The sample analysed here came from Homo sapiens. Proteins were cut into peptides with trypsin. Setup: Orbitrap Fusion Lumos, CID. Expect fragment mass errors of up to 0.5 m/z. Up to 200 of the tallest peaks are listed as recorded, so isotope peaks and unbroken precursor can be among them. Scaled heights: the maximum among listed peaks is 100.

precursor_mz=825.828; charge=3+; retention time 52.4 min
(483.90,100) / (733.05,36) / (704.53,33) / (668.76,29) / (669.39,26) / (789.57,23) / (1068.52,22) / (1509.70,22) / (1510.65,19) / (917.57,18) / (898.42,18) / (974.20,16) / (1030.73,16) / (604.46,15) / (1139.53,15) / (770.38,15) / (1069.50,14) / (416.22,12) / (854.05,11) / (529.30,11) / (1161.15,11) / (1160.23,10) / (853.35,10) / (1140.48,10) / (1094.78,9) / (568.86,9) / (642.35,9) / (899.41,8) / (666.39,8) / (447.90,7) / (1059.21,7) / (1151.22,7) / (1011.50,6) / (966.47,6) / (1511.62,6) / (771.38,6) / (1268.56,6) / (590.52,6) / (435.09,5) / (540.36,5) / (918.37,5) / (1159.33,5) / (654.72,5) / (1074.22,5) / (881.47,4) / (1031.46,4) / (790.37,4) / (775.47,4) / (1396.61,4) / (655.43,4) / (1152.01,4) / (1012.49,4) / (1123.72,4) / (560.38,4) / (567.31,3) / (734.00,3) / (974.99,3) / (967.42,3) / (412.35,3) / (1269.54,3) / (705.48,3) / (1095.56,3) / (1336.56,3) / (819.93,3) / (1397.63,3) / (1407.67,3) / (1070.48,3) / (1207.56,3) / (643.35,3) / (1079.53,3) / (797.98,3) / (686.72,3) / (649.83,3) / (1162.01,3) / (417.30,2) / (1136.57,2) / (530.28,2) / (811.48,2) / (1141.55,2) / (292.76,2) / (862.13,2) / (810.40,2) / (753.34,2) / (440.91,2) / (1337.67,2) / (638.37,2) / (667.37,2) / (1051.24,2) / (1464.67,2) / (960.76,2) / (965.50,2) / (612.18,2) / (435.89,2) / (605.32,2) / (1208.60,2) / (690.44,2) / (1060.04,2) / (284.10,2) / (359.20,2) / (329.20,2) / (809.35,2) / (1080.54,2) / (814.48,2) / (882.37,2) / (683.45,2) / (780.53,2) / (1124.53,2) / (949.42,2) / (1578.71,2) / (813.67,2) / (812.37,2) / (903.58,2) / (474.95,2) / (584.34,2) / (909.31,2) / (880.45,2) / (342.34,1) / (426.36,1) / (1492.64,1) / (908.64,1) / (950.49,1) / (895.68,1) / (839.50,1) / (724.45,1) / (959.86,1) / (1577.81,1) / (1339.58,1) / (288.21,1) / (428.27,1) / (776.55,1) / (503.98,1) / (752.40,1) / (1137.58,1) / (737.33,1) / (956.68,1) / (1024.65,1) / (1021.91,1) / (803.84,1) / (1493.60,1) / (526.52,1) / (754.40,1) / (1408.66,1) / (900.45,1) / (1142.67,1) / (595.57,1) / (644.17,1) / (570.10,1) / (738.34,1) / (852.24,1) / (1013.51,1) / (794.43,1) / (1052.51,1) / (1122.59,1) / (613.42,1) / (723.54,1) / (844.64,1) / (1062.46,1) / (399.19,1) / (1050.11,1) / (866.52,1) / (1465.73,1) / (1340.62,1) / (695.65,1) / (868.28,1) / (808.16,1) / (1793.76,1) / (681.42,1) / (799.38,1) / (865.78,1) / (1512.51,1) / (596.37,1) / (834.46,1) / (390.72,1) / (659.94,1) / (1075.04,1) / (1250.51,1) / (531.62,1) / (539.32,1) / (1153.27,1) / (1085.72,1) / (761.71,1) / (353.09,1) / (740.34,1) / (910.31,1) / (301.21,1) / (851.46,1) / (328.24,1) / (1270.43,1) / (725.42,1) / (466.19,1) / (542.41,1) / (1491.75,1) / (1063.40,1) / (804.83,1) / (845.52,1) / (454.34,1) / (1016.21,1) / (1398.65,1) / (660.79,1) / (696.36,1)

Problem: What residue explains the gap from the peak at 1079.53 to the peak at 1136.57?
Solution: Subtraction gives 57.04, which matches the residue mass of glycine (G) (57.02).

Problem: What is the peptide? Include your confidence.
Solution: [TMT6plex]-VVRVPADLGAEAGLQQLLGALR
Confidence: 0.99
Could also be: none

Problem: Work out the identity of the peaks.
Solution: {"292.76": "b3²⁺", "416.22": "y4", "417.30": "y4+i", "483.90": "b7²⁺", "529.30": "y5", "530.28": "y5+i", "540.36": "b8²⁺", "567.31": "b3-NH3", "568.86": "b9²⁺", "604.46": "b10²⁺", "642.35": "y6", "643.35": "y6+i", "666.39": "b4-NH3", "667.37": "b4-NH3+i", "668.76": "b11²⁺", "704.53": "b12²⁺", "733.05": "b13²⁺", "753.34": "y7-NH3", "754.40": "y7-NH3+i", "770.38": "y7", "771.38": "y7+i", "789.57": "b14²⁺", "853.35": "b15²⁺", "881.47": "y8-NH3", "882.37": "y8-NH3+i", "898.42": "y8", "899.41": "y8+i", "917.57": "b16²⁺", "966.47": "b7", "967.42": "b7+i", "974.20": "b17²⁺", "1011.50": "y9", "1012.49": "y9+i", "1030.73": "b18²⁺", "1059.21": "b19²⁺", "1068.52": "y10", "1069.50": "y10+i", "1074.22": "y21²⁺", "1079.53": "b8", "1080.54": "b8+i", "1094.78": "b20²⁺", "1136.57": "b9", "1137.58": "b9+i", "1139.53": "y11", "1140.48": "y11+i", "1151.22": "b21²⁺", "1207.56": "b10", "1208.60": "b10+i", "1268.56": "y12", "1269.54": "y12+i", "1336.56": "b11", "1337.67": "b11+i", "1396.61": "y14", "1397.63": "y14+i", "1407.67": "b12", "1408.66": "b12+i", "1464.67": "b13", "1465.73": "b13+i", "1509.70": "y15", "1510.65": "y15+i"}

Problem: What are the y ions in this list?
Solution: y4, y5, y6, y7, y8, y9, y10, y11, y12, y14, y15 and y21.

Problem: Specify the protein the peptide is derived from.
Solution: Sepiapterin reductase (SPR, P35270), residues 63 to 84.

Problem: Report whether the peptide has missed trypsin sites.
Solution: No cut occurred after R3, so the count is 1.